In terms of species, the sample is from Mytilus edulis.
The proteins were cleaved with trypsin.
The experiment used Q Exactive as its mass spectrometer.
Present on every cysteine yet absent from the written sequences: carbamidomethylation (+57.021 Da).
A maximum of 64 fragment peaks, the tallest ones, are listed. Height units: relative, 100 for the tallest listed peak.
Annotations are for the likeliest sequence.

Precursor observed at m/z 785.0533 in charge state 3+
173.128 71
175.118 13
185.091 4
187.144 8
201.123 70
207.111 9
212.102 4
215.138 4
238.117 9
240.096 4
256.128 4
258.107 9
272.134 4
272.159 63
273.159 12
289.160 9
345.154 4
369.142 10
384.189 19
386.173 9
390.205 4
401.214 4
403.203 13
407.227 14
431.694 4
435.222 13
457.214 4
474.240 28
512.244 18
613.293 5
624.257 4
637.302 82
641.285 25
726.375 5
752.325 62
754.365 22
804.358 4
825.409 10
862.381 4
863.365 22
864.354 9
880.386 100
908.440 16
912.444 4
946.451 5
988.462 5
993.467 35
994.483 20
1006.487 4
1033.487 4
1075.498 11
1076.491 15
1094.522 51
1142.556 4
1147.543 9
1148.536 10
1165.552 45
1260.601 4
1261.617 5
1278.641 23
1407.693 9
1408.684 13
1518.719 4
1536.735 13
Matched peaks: 173.128 is a2, 175.118 is y1, 185.091 is int. PS, 187.144 is int. TL-CO, 201.123 is b2, 215.138 is int. TL, 238.117 is int. PSA-H2O, 240.096 is int. QE-H2O, 256.128 is int. PSA, 258.107 is int. QE, 272.134 is y2-NH3, 272.159 is b3, 289.160 is y2, 384.189 is int. PSAQ, 386.173 is y3-NH3, 403.203 is y3, 407.227 is a4, 431.694 is y7-H2O^2+, 435.222 is b4, 457.214 is y4-NH3, 474.240 is y4, 512.244 is int. PSAQQ, 637.302 is y5, 641.285 is int. PSAQQE, 752.325 is y6, 862.381 is y7-H2O, 863.365 is y7-NH3, 880.386 is y7, 946.451 is b9, 993.467 is y8, 1075.498 is b10, 1094.522 is y9, 1147.543 is y10-H2O, 1148.536 is y10-NH3, 1165.552 is y10, 1261.617 is y11-NH3, 1278.641 is y11, 1407.693 is y12, 1518.719 is y13-NH3
Match: TVAYPSAQQELATLQDYANNR (prob. 99%)
Modified residues: none; Elemental formula: C101H157N29O36; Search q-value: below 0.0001; Protein match: PrlC (MEDL_62017, A0A8S3UXM1); Neutral mass: 2352.138 Da; Residues whose order the peaks leave open: T1-V2, P5-Q9